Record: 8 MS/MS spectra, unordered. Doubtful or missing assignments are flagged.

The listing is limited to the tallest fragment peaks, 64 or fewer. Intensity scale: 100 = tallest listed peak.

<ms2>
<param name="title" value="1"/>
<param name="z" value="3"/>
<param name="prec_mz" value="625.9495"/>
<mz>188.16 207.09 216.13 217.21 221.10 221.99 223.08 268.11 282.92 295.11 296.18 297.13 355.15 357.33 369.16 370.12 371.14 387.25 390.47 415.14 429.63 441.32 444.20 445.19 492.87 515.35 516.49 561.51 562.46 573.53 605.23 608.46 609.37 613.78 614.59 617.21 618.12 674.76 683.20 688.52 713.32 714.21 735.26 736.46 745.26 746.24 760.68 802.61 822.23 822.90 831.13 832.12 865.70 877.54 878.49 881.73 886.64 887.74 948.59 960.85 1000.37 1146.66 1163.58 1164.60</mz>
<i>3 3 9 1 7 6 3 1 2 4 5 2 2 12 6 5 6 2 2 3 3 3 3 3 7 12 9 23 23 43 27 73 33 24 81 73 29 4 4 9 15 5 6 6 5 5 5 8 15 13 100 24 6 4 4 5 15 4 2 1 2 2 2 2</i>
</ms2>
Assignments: {"713.32": "y6", "357.33": "y6^2", "492.87": "y8^2 +RN(deam)", "688.52": "y11^2 +LYD", "802.61": "y13^2 +NN", "831.13": "y14^2 +G", "881.73": "y15^2 +T", "216.13": "b2 +NT", "387.25": "b4 +GN", "614.59": "b6 +NL", "1163.58": "b10", "865.70": "b15^2", "608.46": "y5-18", "369.16": "b4-18", "573.53": "b10-18^2", "188.16": "a2", "617.21": "b11-18^2 or b11-17^2", "822.23": "y14-18^2 or y14-17^2", "609.37": "y5-18 M+1", "714.21": "y6 M+1", "1164.60": "b10 M+1"}
Match: NTGNNLYDRN(deam)SNNNHK
Confidence: 75%
Not ruled out: NTGNNLYDRNSN(deam)NNHK (confidence 5%); NTGNNLYDRNSNN(deam)NHK (confidence 5%); NTGNNLYDRNSNNN(deam)HK (confidence 5%)
Too few site-determining ions to place the modification firmly.

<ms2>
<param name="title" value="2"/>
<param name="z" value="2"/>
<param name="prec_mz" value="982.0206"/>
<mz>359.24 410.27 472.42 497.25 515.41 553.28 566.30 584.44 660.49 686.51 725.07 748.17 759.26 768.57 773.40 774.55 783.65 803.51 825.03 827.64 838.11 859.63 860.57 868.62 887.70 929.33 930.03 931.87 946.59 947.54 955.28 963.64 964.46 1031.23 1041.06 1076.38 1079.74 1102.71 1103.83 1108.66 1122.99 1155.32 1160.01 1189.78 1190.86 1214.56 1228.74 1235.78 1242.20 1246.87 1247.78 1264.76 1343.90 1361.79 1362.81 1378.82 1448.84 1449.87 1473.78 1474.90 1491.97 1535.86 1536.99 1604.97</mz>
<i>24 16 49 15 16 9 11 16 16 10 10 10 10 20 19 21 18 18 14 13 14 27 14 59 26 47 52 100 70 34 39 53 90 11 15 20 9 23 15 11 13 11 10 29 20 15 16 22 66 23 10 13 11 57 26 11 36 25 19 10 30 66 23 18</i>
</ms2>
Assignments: {"359.24": "y3 +LVK", "472.42": "y4 +I", "686.51": "y6 +TI", "887.70": "y8 +NS", "1102.71": "y10 +NT", "1189.78": "y11 +S", "1246.87": "y12 +G", "1361.79": "y13 +N(deam)", "1448.84": "y14 +S", "725.07": "y14^2", "1535.86": "y15 +S", "768.57": "y15^2", "825.03": "y16^2 +L", "868.62": "y17^2 +S", "515.41": "b5", "774.55": "b8 +SN(deam)G", "1378.82": "b14", "1604.97": "b16 +II", "1228.74": "y12-18", "410.27": "b4-18", "497.25": "b5-18", "584.44": "b6-18", "1473.78": "b15-18", "1103.83": "y10 M+1", "1190.86": "y11 M+1", "1247.78": "y12 M+1", "1362.81": "y13 M+1", "1449.87": "y14 M+1", "1474.90": "b15-18 M+1", "1536.99": "y15 M+1"}
Match: NISLSSN(deam)GSNTNSTIILVK
Confidence: 98%

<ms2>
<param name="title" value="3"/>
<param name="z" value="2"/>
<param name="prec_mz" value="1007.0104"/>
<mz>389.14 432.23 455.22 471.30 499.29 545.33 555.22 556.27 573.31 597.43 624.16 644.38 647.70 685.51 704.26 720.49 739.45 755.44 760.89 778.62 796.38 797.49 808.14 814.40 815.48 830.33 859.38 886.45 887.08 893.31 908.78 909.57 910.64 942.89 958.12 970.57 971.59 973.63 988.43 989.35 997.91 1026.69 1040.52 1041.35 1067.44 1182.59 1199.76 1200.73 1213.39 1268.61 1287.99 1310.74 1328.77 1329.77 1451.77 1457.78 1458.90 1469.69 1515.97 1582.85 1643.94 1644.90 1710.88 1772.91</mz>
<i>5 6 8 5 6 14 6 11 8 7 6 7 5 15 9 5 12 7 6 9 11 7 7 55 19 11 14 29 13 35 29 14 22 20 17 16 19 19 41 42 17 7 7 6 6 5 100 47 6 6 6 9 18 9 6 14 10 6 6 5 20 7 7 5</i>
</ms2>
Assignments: {"432.23": "y4", "545.33": "y5 +I", "644.38": "y6 +V", "859.38": "y8 +NT", "973.63": "y9 +N", "1199.76": "y11 +PE", "1328.77": "y12 +E", "1457.78": "y13 +E", "1643.94": "y14 +E(cam)", "886.45": "y15^2 +K", "556.27": "b4", "685.51": "b5 +E", "814.40": "b6 +E", "1040.52": "b8 +PE", "1268.61": "b10 +NN", "1710.88": "b14", "1182.59": "y11-17", "1310.74": "y12-18", "720.49": "y13-18^2", "796.38": "b6-18", "893.31": "b7-18", "1451.77": "b12-17", "997.91": "prec-18^2", "815.48": "b6 M+1", "1200.73": "y11 M+1", "1329.77": "y12 M+1", "1458.90": "y13 M+1", "1644.90": "y14 M+1"}
Match: IQKE(cam)EEPENNTVIEGVK
Confidence: 65%

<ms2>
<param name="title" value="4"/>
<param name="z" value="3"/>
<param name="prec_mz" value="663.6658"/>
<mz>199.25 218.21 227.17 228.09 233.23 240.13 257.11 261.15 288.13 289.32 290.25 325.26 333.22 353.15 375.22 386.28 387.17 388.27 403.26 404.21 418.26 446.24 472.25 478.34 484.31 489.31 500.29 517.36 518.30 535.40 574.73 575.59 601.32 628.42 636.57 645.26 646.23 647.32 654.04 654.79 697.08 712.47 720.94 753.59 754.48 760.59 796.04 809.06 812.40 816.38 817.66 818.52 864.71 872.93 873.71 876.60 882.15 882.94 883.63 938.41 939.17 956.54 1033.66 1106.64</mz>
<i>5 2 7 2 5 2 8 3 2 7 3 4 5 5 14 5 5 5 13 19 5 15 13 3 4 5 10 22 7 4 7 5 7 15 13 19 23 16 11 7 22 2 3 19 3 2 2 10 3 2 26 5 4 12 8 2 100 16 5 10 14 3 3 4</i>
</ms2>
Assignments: {"760.59": "y6", "1033.66": "y8 +WS", "517.36": "y8^2", "574.73": "y9^2 +N(deam)", "697.08": "y11^2 +DE", "753.59": "y12^2 +I", "817.66": "y13^2 +Q", "882.15": "y14^2 +E", "227.17": "b2 +IL", "484.31": "b4 +EQ", "712.47": "b6 +ID", "956.54": "b8 +EN(deam)", "257.11": "y2-18", "872.93": "y14-18^2", "199.25": "a2", "938.41": "y15^2 or b8-18"}
Match: ILEQIDEN(deam)WSKEDLQK
Confidence: 98%

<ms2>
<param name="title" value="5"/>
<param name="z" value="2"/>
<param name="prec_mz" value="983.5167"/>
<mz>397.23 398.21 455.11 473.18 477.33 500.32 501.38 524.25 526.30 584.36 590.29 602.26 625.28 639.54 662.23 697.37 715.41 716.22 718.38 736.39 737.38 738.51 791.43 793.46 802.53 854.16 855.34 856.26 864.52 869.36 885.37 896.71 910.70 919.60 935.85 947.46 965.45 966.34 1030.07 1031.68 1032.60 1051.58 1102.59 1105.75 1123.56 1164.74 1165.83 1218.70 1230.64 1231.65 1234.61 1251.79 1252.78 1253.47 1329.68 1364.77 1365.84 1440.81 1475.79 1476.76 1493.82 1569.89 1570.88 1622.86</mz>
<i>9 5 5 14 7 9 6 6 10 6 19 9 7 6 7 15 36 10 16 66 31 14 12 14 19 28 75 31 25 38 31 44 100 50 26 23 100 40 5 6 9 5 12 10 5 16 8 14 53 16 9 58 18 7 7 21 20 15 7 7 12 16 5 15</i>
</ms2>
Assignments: {"397.23": "y3 +HIK", "526.30": "y4 +E", "639.54": "y5 +I", "736.39": "y6 +P", "864.52": "y7 +K", "1164.74": "y9 +D(cam)Q", "1251.79": "y10 +S", "1364.77": "y11 +I", "1493.82": "y12 +E", "1622.86": "y13 +E", "473.18": "b4", "602.26": "b5 +E", "715.41": "b6 +I", "802.53": "b7 +S", "1102.59": "b9 +D(cam)Q", "1230.64": "b10 +K", "1440.81": "b12 +PI", "1569.89": "b13 +E", "854.16": "b14^2 +H", "910.70": "b15^2 +I", "718.38": "y6-18", "1234.61": "y10-17", "1475.79": "y12-18", "455.11": "b4-18", "584.36": "b5-18", "697.37": "b6-18", "716.22": "b6 M+1", "737.38": "y6 M+1", "1165.83": "y9 M+1", "1231.65": "b10 M+1", "1252.78": "y10 M+1", "1365.84": "y11 M+1", "1570.88": "b13 M+1"}
Match: SQKEEISD(cam)QKPIEHIK
Confidence: 60%

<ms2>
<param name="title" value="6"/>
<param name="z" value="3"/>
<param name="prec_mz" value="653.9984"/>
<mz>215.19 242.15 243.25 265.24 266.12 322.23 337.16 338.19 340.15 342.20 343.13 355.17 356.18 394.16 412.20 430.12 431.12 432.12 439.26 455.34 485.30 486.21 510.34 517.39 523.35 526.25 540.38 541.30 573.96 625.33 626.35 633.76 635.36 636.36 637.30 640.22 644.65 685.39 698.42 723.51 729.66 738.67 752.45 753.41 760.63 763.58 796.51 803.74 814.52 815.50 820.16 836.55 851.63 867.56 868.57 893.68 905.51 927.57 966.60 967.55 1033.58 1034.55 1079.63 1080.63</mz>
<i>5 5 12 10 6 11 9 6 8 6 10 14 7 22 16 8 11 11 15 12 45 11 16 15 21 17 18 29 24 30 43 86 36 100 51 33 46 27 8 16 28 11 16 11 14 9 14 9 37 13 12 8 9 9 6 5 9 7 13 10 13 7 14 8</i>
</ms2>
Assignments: {"322.23": "y2 +FR", "485.30": "y3 +Y", "243.25": "y3^2", "685.39": "y5 +SI", "814.52": "y6 +E", "927.57": "y7 +L", "803.74": "y12^2", "242.15": "b2 +LQ", "355.17": "b3 +I", "905.51": "b7", "1033.58": "b8 +Q", "517.39": "b8^2", "573.96": "b9^2 +L", "738.67": "b12^2 +ESI", "820.16": "b13^2 +Y", "893.68": "b14^2 +F", "796.51": "y6-18", "337.16": "b3-18", "486.21": "y3 M+1", "815.50": "y6 M+1", "1034.55": "b8 M+1"}
Match: LQISD(cam)YQQLESIYFR
Confidence: 60%
Not ruled out: (cam)-LQISDYQQLESIYFR (confidence 5%)
Too few site-determining ions to place the modification firmly.

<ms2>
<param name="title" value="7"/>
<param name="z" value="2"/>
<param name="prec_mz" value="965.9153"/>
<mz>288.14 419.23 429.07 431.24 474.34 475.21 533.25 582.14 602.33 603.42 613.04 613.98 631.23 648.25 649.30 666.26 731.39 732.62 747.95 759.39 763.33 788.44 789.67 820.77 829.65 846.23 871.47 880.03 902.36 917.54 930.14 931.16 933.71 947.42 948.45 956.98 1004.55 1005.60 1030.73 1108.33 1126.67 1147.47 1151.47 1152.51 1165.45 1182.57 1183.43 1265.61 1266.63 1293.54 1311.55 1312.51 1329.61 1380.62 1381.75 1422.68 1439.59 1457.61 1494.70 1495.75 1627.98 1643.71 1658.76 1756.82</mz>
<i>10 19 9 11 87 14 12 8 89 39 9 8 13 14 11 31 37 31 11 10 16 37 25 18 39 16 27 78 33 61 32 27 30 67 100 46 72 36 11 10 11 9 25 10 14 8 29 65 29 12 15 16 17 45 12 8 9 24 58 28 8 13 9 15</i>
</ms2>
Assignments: {"288.14": "y2 +LR", "474.34": "y3 +W", "602.33": "y4 +Q", "731.39": "y5 +E", "917.54": "y6 +E(cam)", "1004.55": "y7 +S", "1151.47": "y8 +M(ox)", "1265.61": "y9 +N", "1380.62": "y10 +D", "1494.70": "y11 +N", "747.95": "y11^2", "829.65": "y12^2 +Y", "880.03": "y13^2 +T", "666.26": "b6", "1329.61": "b11", "1457.61": "b12 +Q", "1643.71": "b13 +W", "1756.82": "b14 +L", "419.23": "b4-18", "533.25": "b5-18", "648.25": "b6-18", "763.33": "b7-17", "1182.57": "b10-18", "1183.43": "b10-17", "1311.55": "b11-18", "1312.51": "b11-17", "1439.59": "b12-18", "956.98": "prec-18^2", "475.21": "y3 M+1", "603.42": "y4 M+1", "1005.60": "y7 M+1", "1152.51": "y8 M+1", "1266.63": "y9 M+1", "1381.75": "y10 M+1", "1495.75": "y11 M+1"}
Match: TATYNDNM(ox)SE(cam)EQWLR
Confidence: 65%
Not ruled out: TATYNDNM(ox)SEE(cam)QWLR (confidence 10%)
Too few site-determining ions to place the modification firmly.

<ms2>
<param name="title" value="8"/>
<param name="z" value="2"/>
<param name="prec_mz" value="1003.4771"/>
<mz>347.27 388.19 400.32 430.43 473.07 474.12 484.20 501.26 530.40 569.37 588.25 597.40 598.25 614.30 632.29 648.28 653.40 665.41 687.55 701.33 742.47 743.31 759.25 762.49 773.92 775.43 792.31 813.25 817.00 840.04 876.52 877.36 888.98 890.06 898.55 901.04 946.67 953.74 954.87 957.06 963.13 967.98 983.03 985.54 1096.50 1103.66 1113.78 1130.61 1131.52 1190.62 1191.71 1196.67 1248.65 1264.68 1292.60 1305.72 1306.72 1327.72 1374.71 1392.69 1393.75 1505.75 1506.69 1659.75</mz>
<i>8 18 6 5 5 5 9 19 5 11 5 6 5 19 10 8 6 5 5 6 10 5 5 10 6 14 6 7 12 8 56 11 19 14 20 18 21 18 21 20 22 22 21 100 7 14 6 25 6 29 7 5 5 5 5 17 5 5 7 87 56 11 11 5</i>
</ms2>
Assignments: {"347.27": "y3 +AEK", "648.28": "y6 +S(fo)SV", "762.49": "y7 +N", "876.52": "y8 +N", "1103.66": "y10 +NI", "1190.62": "y11 +S", "1305.72": "y12 +D", "653.40": "y12^2", "1392.69": "y13 +S", "1505.75": "y14 +I", "388.19": "b3 +C(cam)LN", "501.26": "b4 +L", "614.30": "b5 +I", "701.33": "b6 +S", "1130.61": "b10", "1659.75": "b15", "1374.71": "y13-18", "484.20": "b4-17", "597.40": "b5-17", "877.36": "y8 M+1", "1131.52": "b10 M+1", "1191.71": "y11 M+1", "1306.72": "y12 M+1", "1393.75": "y13 M+1", "1506.69": "y14 M+1"}
Match: C(cam)LNLISDSNINNS(fo)SVAEK
Confidence: 45%
Not ruled out: C(cam)LNLISDSNINNSS(fo)VAEK (confidence 45%)
Too few site-determining ions to place the modification firmly.

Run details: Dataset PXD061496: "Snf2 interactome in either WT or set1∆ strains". The sample originates from Saccharomyces cerevisiae. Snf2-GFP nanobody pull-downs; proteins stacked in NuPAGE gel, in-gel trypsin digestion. enzyme=trypsin. Spectra were acquired on Orbitrap Fusion. Low-resolution MS/MS; allow 0.5 m/z on fragment masses.